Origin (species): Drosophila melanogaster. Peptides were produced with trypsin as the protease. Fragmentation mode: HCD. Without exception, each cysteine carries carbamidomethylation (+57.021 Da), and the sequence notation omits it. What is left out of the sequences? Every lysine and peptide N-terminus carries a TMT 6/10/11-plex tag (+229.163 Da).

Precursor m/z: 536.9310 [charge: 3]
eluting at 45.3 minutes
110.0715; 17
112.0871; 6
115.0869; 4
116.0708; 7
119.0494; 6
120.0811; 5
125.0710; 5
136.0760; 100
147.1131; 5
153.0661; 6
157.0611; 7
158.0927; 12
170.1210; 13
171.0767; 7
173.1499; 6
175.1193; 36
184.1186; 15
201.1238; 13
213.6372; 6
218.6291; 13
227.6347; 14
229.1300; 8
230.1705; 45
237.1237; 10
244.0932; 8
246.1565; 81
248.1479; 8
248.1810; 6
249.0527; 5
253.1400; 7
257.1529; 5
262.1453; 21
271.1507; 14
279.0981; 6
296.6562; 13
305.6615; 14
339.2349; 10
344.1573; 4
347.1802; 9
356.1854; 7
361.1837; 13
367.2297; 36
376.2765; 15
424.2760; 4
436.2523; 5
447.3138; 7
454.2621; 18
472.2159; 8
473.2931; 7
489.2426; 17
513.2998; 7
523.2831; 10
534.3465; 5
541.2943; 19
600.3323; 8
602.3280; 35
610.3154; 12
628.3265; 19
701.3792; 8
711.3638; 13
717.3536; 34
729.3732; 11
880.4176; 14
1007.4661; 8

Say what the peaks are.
[(175.1193, "y1 +R"), (246.1565, "y2 +A"), (361.1837, "y3 +D"), (489.2426, "y4 +Q"), (602.3280, "y5 +L"), (717.3536, "y6 +D"), (880.4176, "y7 +Y"), (367.2297, "b1 +H"), (184.1186, "b1++"), (454.2621, "b2 +S"), (227.6347, "b2++"), (541.2943, "b3 +S"), (271.1507, "b3++"), (628.3265, "b4 +S"), (729.3732, "b5 +T"), (1007.4661, "b7 +YD"), (158.0927, "y1-NH3"), (229.1300, "y2-NH3"), (344.1573, "y3-NH3"), (472.2159, "y4-NH3"), (436.2523, "b2-H2O"), (218.6291, "b2-H2O++"), (523.2831, "b3-H2O"), (262.1453, "b3-H2O++"), (610.3154, "b4-H2O"), (305.6615, "b4-H2O++"), (711.3638, "b5-H2O"), (356.1854, "b5-H2O++"), (339.2349, "a1"), (513.2998, "a3"), (600.3323, "a4"), (701.3792, "a5"), (244.0932, "int(QD)"), (279.0981, "int(YD)"), (110.0715, "imm. H"), (112.0871, "imm. R-NH3"), (136.0760, "imm. Y"), (230.1705, "cleaved tag")]

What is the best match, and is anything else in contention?
HSSSTYDLQDAR, probability 0.99

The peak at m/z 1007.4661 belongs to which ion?
Assignment for m/z 1007.4661: b7, i.e. the first 7 residues (HSSSTYD), charge 1+.

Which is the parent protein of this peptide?
SD25546p (SMC6, Q9VCB8), residues 198 to 209.

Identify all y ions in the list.
y1, y2, y3, y4, y5, y6 and y7.